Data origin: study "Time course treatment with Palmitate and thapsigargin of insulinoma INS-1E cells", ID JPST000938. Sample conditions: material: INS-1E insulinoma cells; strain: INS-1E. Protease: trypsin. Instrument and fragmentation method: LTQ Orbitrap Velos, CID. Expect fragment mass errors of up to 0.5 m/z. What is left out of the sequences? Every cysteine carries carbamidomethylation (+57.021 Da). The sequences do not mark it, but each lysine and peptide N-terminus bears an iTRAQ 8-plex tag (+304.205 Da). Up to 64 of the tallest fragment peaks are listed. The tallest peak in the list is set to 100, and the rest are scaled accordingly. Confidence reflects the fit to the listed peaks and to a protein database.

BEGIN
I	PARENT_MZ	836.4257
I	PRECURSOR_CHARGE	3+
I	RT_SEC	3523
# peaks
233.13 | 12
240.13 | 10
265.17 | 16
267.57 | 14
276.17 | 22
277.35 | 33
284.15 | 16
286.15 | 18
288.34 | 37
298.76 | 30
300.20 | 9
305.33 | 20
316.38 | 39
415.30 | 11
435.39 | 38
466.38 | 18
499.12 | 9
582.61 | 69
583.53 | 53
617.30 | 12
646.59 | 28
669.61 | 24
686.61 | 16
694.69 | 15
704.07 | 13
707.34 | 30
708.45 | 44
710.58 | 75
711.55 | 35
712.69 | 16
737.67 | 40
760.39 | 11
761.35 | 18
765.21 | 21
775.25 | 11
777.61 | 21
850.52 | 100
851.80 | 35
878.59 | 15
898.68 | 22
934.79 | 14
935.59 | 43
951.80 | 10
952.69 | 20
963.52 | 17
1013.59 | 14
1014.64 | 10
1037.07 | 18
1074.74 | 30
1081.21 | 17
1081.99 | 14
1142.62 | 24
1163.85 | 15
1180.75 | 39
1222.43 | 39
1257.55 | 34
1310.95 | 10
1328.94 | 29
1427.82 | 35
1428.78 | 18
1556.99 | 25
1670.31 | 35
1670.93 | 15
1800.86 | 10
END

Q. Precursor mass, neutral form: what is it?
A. Using (m/z − 1.00728) × 3, the mass is 2506.255 Da.

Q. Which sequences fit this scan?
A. TDSEIYEDAVELQQFFIR (near certain, 99%)

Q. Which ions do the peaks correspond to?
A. 288.34 = y2, 435.39 = y3, 582.61 = y4, 710.58 = y5, 711.55 = y5+i, 737.67 = b4, 850.52 = b5, 934.79 = y7-NH3, 951.80 = y7, 963.52 = b14^2, 1013.59 = b6, 1014.64 = b6+i, 1037.07 = b15^2, 1142.62 = b7, 1257.55 = b8, 1328.94 = b9, 1427.82 = b10, 1428.78 = b10+i, 1556.99 = b11

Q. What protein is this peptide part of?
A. Protein polybromo-1 (rCG_42310, A6KG07, Rattus norvegicus), residues 792 to 809; it is shared, with other genes numbering 1.

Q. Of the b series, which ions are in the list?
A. b4, b5, b6, b7, b8, b9, b10, b11, b14 and b15.